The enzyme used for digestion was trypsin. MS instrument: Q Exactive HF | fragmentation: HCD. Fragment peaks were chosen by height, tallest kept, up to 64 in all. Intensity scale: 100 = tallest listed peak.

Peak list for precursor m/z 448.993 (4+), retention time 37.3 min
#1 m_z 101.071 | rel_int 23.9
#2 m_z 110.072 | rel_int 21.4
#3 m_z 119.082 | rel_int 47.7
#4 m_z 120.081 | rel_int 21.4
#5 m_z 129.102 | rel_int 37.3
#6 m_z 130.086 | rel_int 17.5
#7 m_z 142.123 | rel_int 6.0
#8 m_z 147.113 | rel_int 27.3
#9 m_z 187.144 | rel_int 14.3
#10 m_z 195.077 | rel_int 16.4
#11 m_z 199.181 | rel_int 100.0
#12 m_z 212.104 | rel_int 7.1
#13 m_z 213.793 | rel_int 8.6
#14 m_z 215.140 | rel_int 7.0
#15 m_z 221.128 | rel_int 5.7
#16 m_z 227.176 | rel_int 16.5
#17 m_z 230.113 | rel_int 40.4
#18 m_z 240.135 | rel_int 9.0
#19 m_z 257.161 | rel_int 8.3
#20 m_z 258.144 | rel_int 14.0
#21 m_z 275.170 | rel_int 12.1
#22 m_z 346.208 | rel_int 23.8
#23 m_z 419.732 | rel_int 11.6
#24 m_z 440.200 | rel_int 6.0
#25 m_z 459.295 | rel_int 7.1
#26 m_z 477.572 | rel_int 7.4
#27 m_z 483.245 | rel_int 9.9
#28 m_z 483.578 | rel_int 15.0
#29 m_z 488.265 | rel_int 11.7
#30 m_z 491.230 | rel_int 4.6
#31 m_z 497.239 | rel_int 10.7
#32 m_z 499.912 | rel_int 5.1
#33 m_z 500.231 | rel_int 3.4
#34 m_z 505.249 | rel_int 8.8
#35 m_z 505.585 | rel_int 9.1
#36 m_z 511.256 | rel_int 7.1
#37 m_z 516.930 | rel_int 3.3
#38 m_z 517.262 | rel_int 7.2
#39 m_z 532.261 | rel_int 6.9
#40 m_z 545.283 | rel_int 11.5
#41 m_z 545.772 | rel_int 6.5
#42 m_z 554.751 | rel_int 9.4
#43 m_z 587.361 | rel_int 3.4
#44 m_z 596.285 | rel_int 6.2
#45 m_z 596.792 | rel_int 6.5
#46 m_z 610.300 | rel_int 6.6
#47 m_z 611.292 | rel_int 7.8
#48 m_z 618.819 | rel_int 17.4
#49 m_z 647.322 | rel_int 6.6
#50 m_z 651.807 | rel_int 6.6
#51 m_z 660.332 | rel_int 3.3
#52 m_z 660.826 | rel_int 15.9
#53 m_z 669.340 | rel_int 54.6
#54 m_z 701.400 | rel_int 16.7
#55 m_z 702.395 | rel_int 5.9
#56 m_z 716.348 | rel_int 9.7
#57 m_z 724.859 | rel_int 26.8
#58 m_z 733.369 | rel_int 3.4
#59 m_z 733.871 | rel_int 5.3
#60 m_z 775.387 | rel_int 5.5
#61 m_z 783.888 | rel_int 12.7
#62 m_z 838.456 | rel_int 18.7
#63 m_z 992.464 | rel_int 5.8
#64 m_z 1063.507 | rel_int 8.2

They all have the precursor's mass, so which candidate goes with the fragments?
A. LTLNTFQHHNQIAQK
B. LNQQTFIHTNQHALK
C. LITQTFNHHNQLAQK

C. Count of matched b and y ions: 12 for A, 1 for B and 16 for C.

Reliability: firm
Explained peaks:
| m/z | ion |
|---|---|
| 199.181 | a2 |
| 669.340 | y11++ |
| 230.113 | int(TQ) |
| 129.102 | y1-H2O |
| 147.113 | y1 |
| 724.859 | y12-NH3++ |
| 101.071 | immonium Q |
| 346.208 | y3 |
| 110.072 | immonium H |
| 120.081 | immonium F |
| 838.456 | y7 |
| 130.086 | y1-NH3 |
| 618.819 | y10++ |
| 701.400 | y6 |
| 227.176 | b2 |
| 660.826 | y11-NH3++ |
| 483.578 | b12+++ 13C |
| 187.144 | int(IT-CO) |
| 258.144 | y2-NH3 |
| 783.888 | y13++ |
| 275.170 | y2 |
| 488.265 | y8++ |
| 419.732 | y7++ |
| 545.283 | y9++ |
| 483.245 | b12+++ |
| 257.161 | y2-H2O |
| 459.295 | y4 |
| 212.104 | int(TQ-H2O) |
| 215.140 | int(IT) |
| 610.300 | y10-NH3++ |
| 775.387 | y13-NH3++ |
| 733.871 | y12++ 13C |
| 587.361 | y5 |
| 733.369 | y12++ |
| 660.332 | y11-H2O++ |